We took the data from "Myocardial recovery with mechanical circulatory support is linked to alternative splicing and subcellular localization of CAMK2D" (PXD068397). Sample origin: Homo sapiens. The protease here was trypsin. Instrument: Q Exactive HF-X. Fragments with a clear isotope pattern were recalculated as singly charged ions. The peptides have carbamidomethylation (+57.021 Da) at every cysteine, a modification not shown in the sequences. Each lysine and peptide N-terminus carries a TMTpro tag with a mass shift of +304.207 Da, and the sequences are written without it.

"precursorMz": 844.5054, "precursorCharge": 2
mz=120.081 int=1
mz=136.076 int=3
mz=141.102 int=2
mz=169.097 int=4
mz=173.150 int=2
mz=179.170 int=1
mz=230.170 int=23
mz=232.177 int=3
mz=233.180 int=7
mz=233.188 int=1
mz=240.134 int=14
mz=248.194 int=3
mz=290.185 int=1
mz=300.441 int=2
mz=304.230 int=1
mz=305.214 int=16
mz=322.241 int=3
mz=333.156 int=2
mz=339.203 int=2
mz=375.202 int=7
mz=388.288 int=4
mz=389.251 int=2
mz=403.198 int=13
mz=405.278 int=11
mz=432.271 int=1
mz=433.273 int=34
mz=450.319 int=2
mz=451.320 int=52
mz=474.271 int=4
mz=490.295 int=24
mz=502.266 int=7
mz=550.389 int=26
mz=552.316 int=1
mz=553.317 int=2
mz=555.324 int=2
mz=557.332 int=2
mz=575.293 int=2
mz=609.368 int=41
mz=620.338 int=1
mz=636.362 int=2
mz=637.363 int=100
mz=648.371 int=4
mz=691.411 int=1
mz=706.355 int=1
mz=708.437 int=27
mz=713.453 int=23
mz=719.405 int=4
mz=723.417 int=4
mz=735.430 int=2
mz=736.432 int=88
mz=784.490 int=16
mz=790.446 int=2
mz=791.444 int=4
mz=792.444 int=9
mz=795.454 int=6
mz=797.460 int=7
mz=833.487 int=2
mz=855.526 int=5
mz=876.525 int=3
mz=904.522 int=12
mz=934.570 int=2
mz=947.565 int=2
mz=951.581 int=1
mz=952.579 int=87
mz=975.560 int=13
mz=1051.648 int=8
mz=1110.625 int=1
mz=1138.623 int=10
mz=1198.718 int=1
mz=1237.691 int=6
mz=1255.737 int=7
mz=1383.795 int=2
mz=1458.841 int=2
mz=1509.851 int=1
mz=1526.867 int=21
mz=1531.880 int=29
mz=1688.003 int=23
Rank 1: QGFVPAAYVK (0.99)
Calculated monoisotopic mass: 1686.9954 Da
Matched intensity: 79%
Protein's organism: Homo sapiens
Stretches of unproven order: none
Annotated peaks: 637.363: b3, 736.432: b4, 952.579: y6, 451.320: y1, 609.368: a3, 433.273: b1, 708.437: a4, 550.389: y2, 490.295: b2, 1688.003: parent, 713.453: y3, 784.490: y4, 305.214: intact tag, 240.134: internal PAA, 975.560: b7, 403.198: internal PAAY, 904.522: b6, 405.278: a1, 1138.623: b8, 1051.648: y7, 1255.737: y9, 502.266: internal PAAYV, 1237.691: b9, 855.526: y5, 169.097: internal PA, 719.405: b4-NH3, 876.525: a6, 136.076: Y immonium, 833.487: b5, 947.565: a7, 339.203: internal VPAA, 141.102: internal PA-CO, 620.338: b3-NH3, 1110.625: a8, 1198.718: y8, 120.081: F immonium